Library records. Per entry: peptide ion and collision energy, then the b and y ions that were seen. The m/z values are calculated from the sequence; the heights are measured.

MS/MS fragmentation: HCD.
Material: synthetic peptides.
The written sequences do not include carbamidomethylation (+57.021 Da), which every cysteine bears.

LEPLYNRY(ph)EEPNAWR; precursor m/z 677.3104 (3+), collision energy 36
175.1190, Intensität 27 [y1]
243.1339, Intensität 24 [b2]
322.1692, Intensität 9 [y5^2]
361.1983, Intensität 4 [y2]
432.2354, Intensität 5 [y3]
546.2783, Intensität 10 [y4]
643.3311, Intensität 45 [y5]
650.7772, Intensität 4 [y9^2]
707.7986, Intensität 17 [y10^2]
772.3737, Intensität 11 [y6]
789.3303, Intensität 76 [y11^2]
845.8723, Intensität 62 [y12^2]
894.3987, Intensität 100 [y13^2]
901.4163, Intensität 4 [y7]
1144.4459, Intensität 3 [y8]

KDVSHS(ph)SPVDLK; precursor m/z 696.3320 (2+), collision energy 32
147.1128, Intensität 45 [y1]
244.1292, Intensität 15 [b2]
260.1969, Intensität 100 [y2]
343.1976, Intensität 12 [b3]
375.2238, Intensität 37 [y3]
430.2296, Intensität 11 [b4]
509.2237, Intensität 5 [b9^2]
566.7372, Intensität 20 [b10^2]
567.2885, Intensität 31 [b5]
571.3450, Intensität 60 [y5]
574.7710, Intensität 9 [y10^2]
632.2845, Intensität 7 [y11^2]
825.3754, Intensität 11 [y7]
962.4343, Intensität 10 [y8]
1049.4663, Intensität 21 [y9]
1132.4670, Intensität 43 [b10]
1148.5348, Intensität 13 [y10]
1245.5511, Intensität 12 [b11]

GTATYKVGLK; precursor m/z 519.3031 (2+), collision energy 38
147.1128, Intensität 63 [y1]
159.0764, Intensität 57 [b2]
230.1135, Intensität 7 [b3]
260.1969, Intensität 14 [y2]
317.2183, Intensität 62 [y3]
331.1612, Intensität 9 [b4]
354.2262, Intensität 12 [y6^2]
404.7500, Intensität 23 [y7^2]
416.2867, Intensität 91 [y4]
440.2686, Intensität 16 [y8^2]
446.2504, Intensität 3 [b9^2]
490.7924, Intensität 6 [y9^2]
544.3817, Intensität 67 [y5]
707.4450, Intensität 100 [y6]
721.3879, Intensität 4 [b7]
778.4094, Intensität 9 [b8]
808.4927, Intensität 87 [y7]
879.5298, Intensität 57 [y8]
891.4935, Intensität 3 [b9]

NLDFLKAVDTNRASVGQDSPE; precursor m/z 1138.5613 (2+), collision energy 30
228.1343, Intensität 87 [b2]
245.1132, Intensität 93 [y2]
332.1452, Intensität 26 [y3]
343.1612, Intensität 81 [b3]
447.1722, Intensität 5 [y4]
490.2296, Intensität 100 [b4]
575.2308, Intensität 6 [y5]
603.3137, Intensität 51 [b5]
632.2522, Intensität 12 [y6]
731.3206, Intensität 7 [y7]
773.4046, Intensität 6 [b14^2]
802.4457, Intensität 52 [b7]
822.9388, Intensität 6 [b15^2]
837.4081, Intensität 20 [y16^2]
901.5142, Intensität 29 [b8]
915.4789, Intensität 13 [b17^2]
967.4843, Intensität 19 [y18^2]
972.9923, Intensität 84 [b18^2]
1016.5084, Intensität 67 [b19^2]
1024.9978, Intensität 13 [y19^2]
1045.4908, Intensität 13 [y10]
1159.5338, Intensität 11 [y11]
1260.5815, Intensität 59 [y12]
1375.6084, Intensität 48 [y13]
1474.6769, Intensität 40 [y14]
1545.7140, Intensität 86 [y15]
1644.8704, Intensität 9 [b15]
1673.8090, Intensität 27 [y16]

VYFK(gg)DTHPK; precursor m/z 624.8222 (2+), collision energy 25
147.1128, Intensität 2 [y1]
244.1656, Intensität 47 [y2]
263.1390, Intensität 38 [b2]
381.2245, Intensität 6 [y3]
410.2074, Intensität 6 [b3]
420.2221, Intensität 3 [y6^2]
482.2722, Intensität 18 [y4]
493.7563, Intensität 100 [y7^2]
575.2880, Intensität 69 [y8^2]
597.2991, Intensität 22 [y5]
652.3453, Intensität 6 [b4]
767.3723, Intensität 8 [b5]
839.4370, Intensität 33 [y6]
868.4199, Intensität 4 [b6]
986.5054, Intensität 72 [y7]
1005.4789, Intensität 35 [b7]
1102.5316, Intensität 1 [b8]
1149.5687, Intensität 5 [y8]

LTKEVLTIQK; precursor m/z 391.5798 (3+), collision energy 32
147.1128, Intensität 30 [y1]
194.6314, Intensität 1 [y3^2]
215.1390, Intensität 40 [b2]
236.6419, Intensität 1 [b4^2]
245.1552, Intensität 2 [y4^2]
275.1714, Intensität 74 [y2]
286.1761, Intensität 1 [b5^2]
301.6972, Intensität 1 [y5^2]
343.2340, Intensität 10 [b3]
388.2554, Intensität 48 [y3]
472.2766, Intensität 57 [b4]
479.8002, Intensität 7 [y8^2]
489.3031, Intensität 100 [y4]
530.3240, Intensität 6 [y9^2]
571.3450, Intensität 48 [b5]
602.3872, Intensität 22 [y5]
684.4291, Intensität 9 [b6]
701.4556, Intensität 16 [y6]
785.4767, Intensität 2 [b7]
830.4982, Intensität 25 [y7]

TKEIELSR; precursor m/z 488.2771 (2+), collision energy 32
175.1190, Intensität 21 [y1]
230.1499, Intensität 21 [b2]
262.1510, Intensität 3 [y2]
359.1925, Intensität 14 [b3]
375.2350, Intensität 12 [y3]
437.7533, Intensität 17 [y7^2]
472.2766, Intensität 2 [b4]
504.2776, Intensität 19 [y4]
617.3617, Intensität 44 [y5]
714.4033, Intensität 1 [b6]
746.4043, Intensität 100 [y6]
801.4352, Intensität 3 [b7]
874.4993, Intensität 2 [y7]